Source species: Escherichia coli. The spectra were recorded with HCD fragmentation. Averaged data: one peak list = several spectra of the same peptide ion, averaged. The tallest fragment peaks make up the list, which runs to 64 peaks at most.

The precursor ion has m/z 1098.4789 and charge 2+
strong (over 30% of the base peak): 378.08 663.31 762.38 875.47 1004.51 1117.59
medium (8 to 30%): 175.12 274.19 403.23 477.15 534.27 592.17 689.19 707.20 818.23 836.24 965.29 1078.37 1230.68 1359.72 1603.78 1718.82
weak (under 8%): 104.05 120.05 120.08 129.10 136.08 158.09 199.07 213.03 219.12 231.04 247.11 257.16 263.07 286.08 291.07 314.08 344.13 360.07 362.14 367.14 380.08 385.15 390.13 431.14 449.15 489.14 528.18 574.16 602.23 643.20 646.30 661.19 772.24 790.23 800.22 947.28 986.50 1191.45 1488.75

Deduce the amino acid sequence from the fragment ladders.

The precursor at m/z 1098.4789 with charge 2+ has a neutral mass of 2194.943 Da.

Reading from the C-terminal end, the y series starts at water plus a proton (19.018):
y1 175.12: +156.10 = R
y2 274.19: +99.07 = V
y3 403.23: +129.04 = E
y4 534.27: +131.04 = M
y5 663.31: +129.04 = E
y6 762.38: +99.07 = V
y7 875.47: +113.09 = L/I
y8 1004.51: +129.04 = E
y9 1117.59: +113.08 = L/I
y10 1230.68: +113.09 = L/I
y11 1359.72: +129.04 = E
y12 1488.75: +129.03 = E
y13 1603.78: +115.03 = D
y14 1718.82: +115.04 = D
How far from the last y ion to MH+? 477.13 = a stretch that the mass alone does not identify

Result: <477.13>DDEELLELVEMEVR, incomplete where a mass is shown. L is written for L/I.

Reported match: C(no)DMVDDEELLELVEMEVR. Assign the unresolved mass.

477.13 = C(no)DMV (calculated 477.135)
Calculated mass 2194.943 Da; observed 2194.943 Da.

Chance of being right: 99%
Fragment annotation: 1004.51 = y8 | 663.31 = y5 | 1117.59 = y9 | 875.47 = y7 | 762.38 = y6 | 1230.68 = y10 | 274.19 = y2 | 534.27 = y4 | 175.12 = y1 | 1359.72 = y11 | 403.23 = y3 | 1718.82 = y14 | 1603.78 = y13 | 1488.75 = y12 | 986.50 = y8-H2O | 489.14 = int(DDEE) | 104.05 = immonium M | 158.09 = y1-NH3 | 390.13 = int(EME) | 257.16 = y2-NH3